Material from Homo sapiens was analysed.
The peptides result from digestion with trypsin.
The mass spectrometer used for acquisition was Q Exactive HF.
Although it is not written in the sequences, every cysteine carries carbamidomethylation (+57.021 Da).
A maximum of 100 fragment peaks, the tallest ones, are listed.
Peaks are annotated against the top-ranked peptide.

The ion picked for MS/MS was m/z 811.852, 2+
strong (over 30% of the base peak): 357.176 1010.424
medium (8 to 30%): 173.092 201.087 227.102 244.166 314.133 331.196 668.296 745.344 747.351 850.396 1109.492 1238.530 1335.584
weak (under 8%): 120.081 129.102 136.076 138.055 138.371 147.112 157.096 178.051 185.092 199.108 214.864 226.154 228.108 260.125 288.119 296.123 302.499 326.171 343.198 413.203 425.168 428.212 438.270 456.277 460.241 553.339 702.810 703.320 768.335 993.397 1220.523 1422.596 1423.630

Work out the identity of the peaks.
mz,ion
1010.424,y8
1109.492,y9
668.296,y11^2
227.102,internal PE
201.087,b2
1335.584,y11
173.092,a2
850.396,y7
314.133,internal ESP
244.166,y2
1238.530,y10
331.196,y3
703.320,y6
326.171,internal PEV
260.125,a3
129.102,y1-H2O
120.081,immonium F
185.092,internal SP
199.108,internal PE-CO
288.119,b3
413.203,internal SPEV
147.112,y1
993.397,y8-NH3
460.241,y4
157.096,internal SP-CO
296.123,internal ESP-H2O
1220.523,y10-H2O
702.810,y12-H2O^2
228.108,internal PE+i
226.154,y2-H2O

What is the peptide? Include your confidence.
* AESPEVCFNEESPK | confident

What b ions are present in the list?
b2 and b3.

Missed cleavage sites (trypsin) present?
No.